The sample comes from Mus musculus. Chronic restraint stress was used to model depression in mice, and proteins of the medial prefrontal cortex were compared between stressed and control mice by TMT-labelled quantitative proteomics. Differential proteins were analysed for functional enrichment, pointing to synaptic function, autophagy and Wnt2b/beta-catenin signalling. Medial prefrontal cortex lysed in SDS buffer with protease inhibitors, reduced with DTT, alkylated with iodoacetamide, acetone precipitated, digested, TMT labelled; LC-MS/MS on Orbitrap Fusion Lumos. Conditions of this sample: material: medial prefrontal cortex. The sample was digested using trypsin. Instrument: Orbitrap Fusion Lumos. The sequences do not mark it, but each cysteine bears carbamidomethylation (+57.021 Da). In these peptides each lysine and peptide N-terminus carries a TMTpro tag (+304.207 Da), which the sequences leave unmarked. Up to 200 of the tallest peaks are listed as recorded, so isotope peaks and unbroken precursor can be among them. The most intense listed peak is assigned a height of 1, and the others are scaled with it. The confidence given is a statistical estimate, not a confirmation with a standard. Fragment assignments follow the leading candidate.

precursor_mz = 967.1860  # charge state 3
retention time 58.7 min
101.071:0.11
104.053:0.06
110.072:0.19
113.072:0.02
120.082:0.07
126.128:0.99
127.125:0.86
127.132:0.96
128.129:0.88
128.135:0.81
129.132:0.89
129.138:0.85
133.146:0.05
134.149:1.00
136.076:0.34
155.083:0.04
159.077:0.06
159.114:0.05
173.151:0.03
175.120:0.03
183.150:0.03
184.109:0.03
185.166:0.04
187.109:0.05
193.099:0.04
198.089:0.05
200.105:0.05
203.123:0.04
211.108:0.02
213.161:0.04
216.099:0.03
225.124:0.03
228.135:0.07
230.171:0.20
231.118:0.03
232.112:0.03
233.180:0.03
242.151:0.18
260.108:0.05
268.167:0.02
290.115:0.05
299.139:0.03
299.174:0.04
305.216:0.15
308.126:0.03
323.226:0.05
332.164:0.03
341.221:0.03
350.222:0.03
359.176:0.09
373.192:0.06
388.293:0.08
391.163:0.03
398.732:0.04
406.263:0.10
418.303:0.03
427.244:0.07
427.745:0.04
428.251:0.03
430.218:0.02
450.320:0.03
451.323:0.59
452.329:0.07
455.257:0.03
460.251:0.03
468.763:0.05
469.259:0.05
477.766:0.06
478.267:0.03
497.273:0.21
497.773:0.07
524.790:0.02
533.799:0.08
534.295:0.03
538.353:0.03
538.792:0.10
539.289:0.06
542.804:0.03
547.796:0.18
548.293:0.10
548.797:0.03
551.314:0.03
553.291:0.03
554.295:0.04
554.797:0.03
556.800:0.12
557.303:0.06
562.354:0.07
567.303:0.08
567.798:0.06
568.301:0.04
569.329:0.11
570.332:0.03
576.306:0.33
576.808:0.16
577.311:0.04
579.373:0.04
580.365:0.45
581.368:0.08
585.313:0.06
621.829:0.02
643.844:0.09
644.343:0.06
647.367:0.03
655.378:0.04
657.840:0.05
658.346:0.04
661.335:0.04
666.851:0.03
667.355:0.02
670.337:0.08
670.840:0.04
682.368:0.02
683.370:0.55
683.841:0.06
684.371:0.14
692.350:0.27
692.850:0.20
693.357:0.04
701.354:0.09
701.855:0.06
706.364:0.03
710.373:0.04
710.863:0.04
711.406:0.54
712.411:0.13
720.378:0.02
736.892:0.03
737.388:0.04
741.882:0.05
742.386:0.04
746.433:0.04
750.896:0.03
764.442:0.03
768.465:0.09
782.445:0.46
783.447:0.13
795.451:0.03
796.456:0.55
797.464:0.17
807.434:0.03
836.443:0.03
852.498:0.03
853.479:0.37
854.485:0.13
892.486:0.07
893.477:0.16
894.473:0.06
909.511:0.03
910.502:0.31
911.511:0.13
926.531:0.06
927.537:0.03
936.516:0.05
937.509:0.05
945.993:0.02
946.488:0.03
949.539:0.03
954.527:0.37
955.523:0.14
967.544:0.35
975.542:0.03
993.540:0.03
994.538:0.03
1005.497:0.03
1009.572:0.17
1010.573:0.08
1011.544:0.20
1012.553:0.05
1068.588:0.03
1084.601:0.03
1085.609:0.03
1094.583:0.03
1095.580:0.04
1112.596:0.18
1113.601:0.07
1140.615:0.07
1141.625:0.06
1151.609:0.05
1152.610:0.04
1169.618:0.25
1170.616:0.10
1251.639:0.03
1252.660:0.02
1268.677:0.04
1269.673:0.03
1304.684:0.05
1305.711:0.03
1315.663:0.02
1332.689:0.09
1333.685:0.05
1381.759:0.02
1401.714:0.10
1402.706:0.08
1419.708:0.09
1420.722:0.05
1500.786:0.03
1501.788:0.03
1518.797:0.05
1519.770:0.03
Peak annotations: y1 = 451.323, y2 = 580.365, y3 = 711.406, y4 = 782.445, y5 = 910.502, y6 = 1009.572, y7 = 1140.615, y8 = 1268.677, y9 = 1381.759, b1 = 406.263, b2 = 569.329, b3 = 683.370, b4 = 796.456, b5 = 853.479, b6 = 954.527, b7 = 1011.544, b8 = 1112.596, b9 = 1169.618, b10 = 1332.689, b11 = 1419.708, b12 = 1518.797, y2-H2O = 562.354, y5-H2O = 892.486, y5-NH3 = 893.477, y8-NH3 = 1251.639, b2-H2O = 551.314, b6-H2O = 936.516, b7-H2O = 993.540, b8-H2O = 1094.583, b8-NH3 = 1095.580, b9-H2O = 1151.609, b10-NH3 = 1315.663, b11-H2O = 1401.714, b12-H2O = 1500.786, a3 = 655.378, a4 = 768.465, a6 = 926.531, a8 = 1084.601, a9 = 1141.625, a10 = 1304.684, internal GT = 159.077, internal SV-CO = 159.114, internal VL-CO = 185.166, internal SV = 187.109, internal GTG-H2O = 198.089, internal QA = 200.105, internal MV-CO = 203.123, internal VL = 213.161, internal GTG = 216.099, internal NL = 228.135, internal MV = 231.118, internal QM-CO = 232.112, internal LQ = 242.151, internal QM = 260.108, internal GYS-H2O = 290.115, internal VQA = 299.174, internal GYS = 308.126, internal VLQ = 341.221, internal QMV = 359.176, internal LQM = 373.192, internal SVLQ = 428.251, Imm-Q = 101.071, Imm-M = 104.053, Imm-Y = 136.076, tag ion = 305.216, reporter = 126.128, reporter = 127.125, reporter = 127.132, reporter = 128.129, reporter = 128.135, reporter = 129.132, reporter = 129.138, reporter = 133.146, reporter = 134.149, y1 iso1 = 452.329, b2 iso1 = 570.332, y2 iso1 = 581.368, b3 iso1 = 684.371, y3 iso1 = 712.411, y4 iso1 = 783.447, b4 iso1 = 797.464, b5 iso1 = 854.485, y5-NH3 iso1 = 894.473, y5 iso1 = 911.511, a6 iso1 = 927.537, b6 iso1 = 955.523, b7-H2O iso1 = 994.538, y6 iso1 = 1010.573, b7 iso1 = 1012.553, a8 iso1 = 1085.609, b8 iso1 = 1113.601, b9-H2O iso1 = 1152.610, b9 iso1 = 1170.616, y8 iso1 = 1269.673, b10 iso1 = 1333.685, b11-H2O iso1 = 1402.706, b11 iso1 = 1420.722, b12-H2O iso1 = 1501.788
Peptide candidates:
1. TYNLGTGTGYSVLQMVQAMEK 99%
Mods: only the fixed ones
Chemical formula: C115[13C]14H209N27[15N]4O39S2
Monoisotopic mass: 2898.5116 Da
Precursor mass error: +8.5 ppm
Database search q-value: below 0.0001